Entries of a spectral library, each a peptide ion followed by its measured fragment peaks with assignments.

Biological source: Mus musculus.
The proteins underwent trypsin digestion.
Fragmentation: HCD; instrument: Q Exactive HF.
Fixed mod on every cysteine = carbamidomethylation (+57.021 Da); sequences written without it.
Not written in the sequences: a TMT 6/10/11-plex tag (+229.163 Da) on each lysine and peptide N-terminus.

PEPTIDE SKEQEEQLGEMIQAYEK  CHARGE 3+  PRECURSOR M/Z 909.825
120.246:5%
123.574:5%
125.185:5%
125.435:9%
136.076:8% <Imm-Y>
136.423:5%
141.053:5%
167.093:6%
177.441:6%
188.160:5%
188.821:5%
197.374:5%
230.170:100% <whole tag>
233.651:5%
241.496:5%
248.181:24%
300.155:6% <internal-LGE>
301.244:6%
301.422:58%
301.432:23%
317.202:7% <b(1)>
318.111:5% <internal-GEM>
323.909:5%
349.584:6%
368.755:5%
376.275:65% <y(1)>
430.816:48%
490.819:9%
495.088:6%
505.319:41% <y(2)>
579.716:8%
595.325:6% <b(6)++>
597.724:10%
603.839:6%
615.737:12%
658.700:27%
668.382:31% <y(3)>
676.711:35%
715.899:8% <b(8)++>
725.305:23%
739.419:35% <y(4)>
744.409:7% <b(9)++>
771.690:32%
789.702:8%
809.433:6%
849.464:7% <y(5)-H2O>
850.451:21% <y(5)-NH3>
867.476:26% <y(5)>
940.072:6%
980.563:8% <y(6)>
1111.606:7% <y(7)>
1131.185:6%
1142.138:6%
1189.645:10% <b(6)>
1210.605:6%
1297.661:9% <y(9)>
1388.728:8%
1726.735:7%
1913.900:6%
2093.913:6%
2684.817:7%
Posterior probability: 0.99

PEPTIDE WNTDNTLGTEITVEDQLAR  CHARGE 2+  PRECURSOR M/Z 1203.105
133.358:2%
138.055:6%
158.093:10% <y(1)-NH3>
173.150:2%
175.119:36% <y(1)>
176.160:7%
186.153:3%
188.160:7%
192.229:2%
196.145:2%
197.129:2%
214.155:2% <internal-QL-CO>
216.098:3% <internal-NT>
229.130:10% <y(2)-NH3>
230.170:71% <whole tag>
230.176:5%
231.978:2%
242.150:2% <internal-QL>
244.093:9% <internal-DQ>
246.156:4% <y(2)>
248.181:4%
286.151:2%
295.176:2%
301.424:18%
342.214:3% <y(3)-NH3>
355.124:2%
359.240:3% <y(3)>
388.254:12% <a(1)>
416.249:16% <b(1)>
443.935:2%
452.262:3%
469.288:17% <y(4)-H2O>
470.273:12% <y(4)-NH3>
472.229:2%
479.829:2%
487.299:100% <y(4)>
502.298:3% <a(2)>
513.278:9%
529.721:2%
530.293:9% <b(2)>
556.320:7%
567.289:2%
574.333:2%
584.315:4% <y(5)-H2O>
585.299:3% <y(5)-NH3>
602.325:24% <y(5)>
631.341:2% <b(3)>
660.187:2%
724.127:2%
746.367:21% <b(4)>
801.459:3%
860.410:4% <b(5)>
917.434:5%
933.464:3% <a(6)>
961.455:7% <b(6)>
1007.856:2%
1049.141:2%
1074.539:6% <b(7)>
1100.255:2%
1131.564:2% <b(8)>
1317.619:3%
1333.665:2% <a(10)>
1361.648:3% <b(10)>
1659.841:3% <y(15)>
Posterior probability: 0.90